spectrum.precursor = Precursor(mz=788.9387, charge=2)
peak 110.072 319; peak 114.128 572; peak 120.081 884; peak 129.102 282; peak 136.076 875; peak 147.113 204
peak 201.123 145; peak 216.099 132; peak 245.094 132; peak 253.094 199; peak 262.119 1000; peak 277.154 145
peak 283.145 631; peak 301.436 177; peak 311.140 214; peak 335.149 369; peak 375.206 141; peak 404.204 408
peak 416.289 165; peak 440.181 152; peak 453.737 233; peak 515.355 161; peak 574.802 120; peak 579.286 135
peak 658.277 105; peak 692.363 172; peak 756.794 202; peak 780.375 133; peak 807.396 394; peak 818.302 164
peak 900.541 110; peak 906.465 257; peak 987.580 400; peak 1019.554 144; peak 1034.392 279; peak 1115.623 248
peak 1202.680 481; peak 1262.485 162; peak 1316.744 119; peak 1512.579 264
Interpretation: FNISQSSAQVVGVLK
Probability: 0.99
Could also be: none close
Modifications: none
Elemental formula: C70H117N19O22
Calculated mass: 1575.8621 Da
Mass error: +0.5 ppm
Matched intensity: 37%
Backbone bonds with an ion: 8 of 14
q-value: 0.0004
Protein: F-actin-capping protein subunit alpha (capza1b, Q6ZM50)
Organism: Danio rerio
Order not shown by the fragments: F1-N2, S7-V10, G12-L14
Ion assignments:
peak 110.072 319 <n/a>; peak 114.128 572 <n/a>; peak 120.081 884 <imm(F)>; peak 129.102 282 <y1-H2O>; peak 136.076 875 <n/a>; peak 147.113 204 <y1>
peak 201.123 145 <n/a>; peak 216.099 132 <n/a>; peak 245.094 132 <b2-NH3>; peak 253.094 199 <n/a>; peak 262.119 1000 <b2>; peak 277.154 145 <n/a>
peak 283.145 631 <n/a>; peak 301.436 177 <n/a>; peak 311.140 214 <n/a>; peak 335.149 369 <n/a>; peak 375.206 141 <b3>; peak 404.204 408 <n/a>
peak 416.289 165 <y4>; peak 440.181 152 <n/a>; peak 453.737 233 <n/a>; peak 515.355 161 <y5>; peak 574.802 120 <n/a>; peak 579.286 135 <n/a>
peak 658.277 105 <n/a>; peak 692.363 172 <n/a>; peak 756.794 202 <n/a>; peak 780.375 133 <n/a>; peak 807.396 394 <n/a>; peak 818.302 164 <n/a>
peak 900.541 110 <y9>; peak 906.465 257 <n/a>; peak 987.580 400 <y10>; peak 1019.554 144 <n/a>; peak 1034.392 279 <n/a>; peak 1115.623 248 <y11>
peak 1202.680 481 <y12>; peak 1262.485 162 <n/a>; peak 1316.744 119 <n/a>; peak 1512.579 264 <n/a>

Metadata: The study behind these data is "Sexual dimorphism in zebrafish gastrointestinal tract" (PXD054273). The sample originates from Danio rerio. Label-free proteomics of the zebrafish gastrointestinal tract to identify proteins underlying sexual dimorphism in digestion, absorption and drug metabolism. Sample details: material: gastrointestinal tract. Protease used: trypsin. MS instrument: Q Exactive HF | fragmentation: HCD.